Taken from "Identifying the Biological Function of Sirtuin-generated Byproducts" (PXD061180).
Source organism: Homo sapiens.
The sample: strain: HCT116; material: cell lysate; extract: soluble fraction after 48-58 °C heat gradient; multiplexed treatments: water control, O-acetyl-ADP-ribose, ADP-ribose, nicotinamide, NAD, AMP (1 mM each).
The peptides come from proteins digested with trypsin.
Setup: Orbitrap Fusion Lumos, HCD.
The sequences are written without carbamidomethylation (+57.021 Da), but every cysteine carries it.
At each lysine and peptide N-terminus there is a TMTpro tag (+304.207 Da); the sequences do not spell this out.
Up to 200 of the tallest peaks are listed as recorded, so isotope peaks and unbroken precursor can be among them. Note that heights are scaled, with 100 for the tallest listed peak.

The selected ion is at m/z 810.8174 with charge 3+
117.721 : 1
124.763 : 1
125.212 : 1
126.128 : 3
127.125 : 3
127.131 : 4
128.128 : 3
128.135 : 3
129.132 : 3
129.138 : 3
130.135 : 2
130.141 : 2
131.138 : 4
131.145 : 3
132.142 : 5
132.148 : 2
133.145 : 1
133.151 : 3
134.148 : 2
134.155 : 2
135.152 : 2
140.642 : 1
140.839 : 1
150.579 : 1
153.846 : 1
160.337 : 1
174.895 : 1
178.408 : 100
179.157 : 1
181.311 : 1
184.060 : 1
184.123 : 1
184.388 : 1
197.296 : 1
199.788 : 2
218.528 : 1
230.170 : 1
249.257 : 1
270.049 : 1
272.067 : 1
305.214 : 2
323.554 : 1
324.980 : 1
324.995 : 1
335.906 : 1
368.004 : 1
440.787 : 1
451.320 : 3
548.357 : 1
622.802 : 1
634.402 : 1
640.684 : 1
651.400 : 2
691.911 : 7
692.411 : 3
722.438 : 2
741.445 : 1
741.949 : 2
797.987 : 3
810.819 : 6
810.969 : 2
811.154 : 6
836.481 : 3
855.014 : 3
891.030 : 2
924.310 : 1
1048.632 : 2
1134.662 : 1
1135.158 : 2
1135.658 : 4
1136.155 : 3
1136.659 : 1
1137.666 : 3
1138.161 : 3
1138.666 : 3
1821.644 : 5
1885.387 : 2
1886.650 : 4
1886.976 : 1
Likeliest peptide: SATKVTADVINAAEK [0.99]
Precursor error: -0.3 ppm
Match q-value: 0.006
Source protein: D-3-phosphoglycerate dehydrogenase (PHGDH, O43175)
Location: 55-69
Residues the ladder does not order: S1-V5, T6-A7, A13-E14
Ions assigned: 126.13 [tag reporter]; 127.13 [tag reporter]; 127.13 [tag reporter]; 128.13 [tag reporter]; 128.14 [tag reporter]; 129.13 [tag reporter]; 129.14 [tag reporter]; 130.14 [tag reporter]; 130.14 [tag reporter]; 131.14 [tag reporter]; 131.15 [tag reporter]; 132.14 [tag reporter]; 132.15 [tag reporter]; 133.15 [tag reporter]; 133.15 [tag reporter]; 134.15 [tag reporter]; 134.16 [tag reporter]; 135.15 [tag reporter]; 305.21 [whole tag]; 451.32 [y1]; 548.36 [b5^2]; 634.40 [b7^2]; 651.40 [y3]; 691.91 [b8^2]; 692.41 [b8^2 M+1]; 722.44 [y4]; 741.45 [b9^2]; 741.95 [b9^2 M+1]; 797.99 [b10^2]; 810.82 [precursor^3]; 811.15 [precursor^3 M+1]; 836.48 [y5]; 855.01 [b11^2]; 1048.63 [y7]